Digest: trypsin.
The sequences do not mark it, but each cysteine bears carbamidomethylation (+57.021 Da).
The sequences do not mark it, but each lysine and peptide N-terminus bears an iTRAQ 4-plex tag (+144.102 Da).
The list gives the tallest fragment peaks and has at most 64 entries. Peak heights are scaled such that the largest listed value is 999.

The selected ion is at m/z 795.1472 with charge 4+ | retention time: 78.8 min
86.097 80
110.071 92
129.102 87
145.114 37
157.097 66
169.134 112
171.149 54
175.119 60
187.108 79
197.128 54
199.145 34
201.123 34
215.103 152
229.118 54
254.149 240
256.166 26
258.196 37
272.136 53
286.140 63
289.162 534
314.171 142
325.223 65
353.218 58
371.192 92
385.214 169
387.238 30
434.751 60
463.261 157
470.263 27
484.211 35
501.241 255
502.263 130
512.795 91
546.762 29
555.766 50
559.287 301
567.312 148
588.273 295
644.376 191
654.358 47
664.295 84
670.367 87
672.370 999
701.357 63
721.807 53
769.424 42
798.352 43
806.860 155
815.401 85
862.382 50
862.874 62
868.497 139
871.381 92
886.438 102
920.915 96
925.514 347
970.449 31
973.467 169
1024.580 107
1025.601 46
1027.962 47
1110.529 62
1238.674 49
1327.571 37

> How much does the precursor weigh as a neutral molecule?
3176.560 Da = 4 × (m/z − 1.00728).

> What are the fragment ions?
175.119 y1
289.162 y2
501.241 y4
588.273 y5
701.357 y6
815.401 y7
886.438 y8
973.467 y9
1110.529 y10
555.766 y10(2+)
1327.571 y12
664.295 y12(2+)
721.807 y13(2+)
806.860 y15(2+)
871.381 y16(2+)
920.915 y17(2+)
970.449 y18(2+)
1027.962 y19(2+)
258.196 b1
387.238 b2
502.263 b3
559.287 b4
672.370 b5
769.424 b6
868.497 b7
925.514 b8
1024.580 b9
1238.674 b11
272.136 y2-NH3
484.211 y4-NH3
546.762 y10-H2O(2+)
798.352 y15-NH3(2+)
862.382 y16-H2O(2+)
862.874 y16-NH3(2+)
654.358 b5-H2O
644.376 a5
129.102 int. VG-CO
157.097 int. VG
169.134 int. PV-CO
171.149 int. VV-CO
187.108 int. VD-CO
197.128 int. PV
199.145 int. VV
201.123 int. IS
215.103 int. VD
229.118 int. VE
254.149 int. PVG
256.166 int. VGV
286.140 int. DGL
314.171 int. VVD
353.218 int. PVGV
371.192 int. GVVD
567.312 int. PVGVVD
86.097 imm. L/I
110.071 imm. H

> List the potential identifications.
LEDGLPVGVVDVVEGLDGCHSANISPDNR [0.99]

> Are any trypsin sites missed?
Zero.

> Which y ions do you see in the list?
y1, y2, y4, y5, y6, y7, y8, y9, y10, y12, y13, y15, y16, y17, y18 and y19.

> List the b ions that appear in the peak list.
b1, b2, b3, b4, b5, b6, b7, b8, b9 and b11.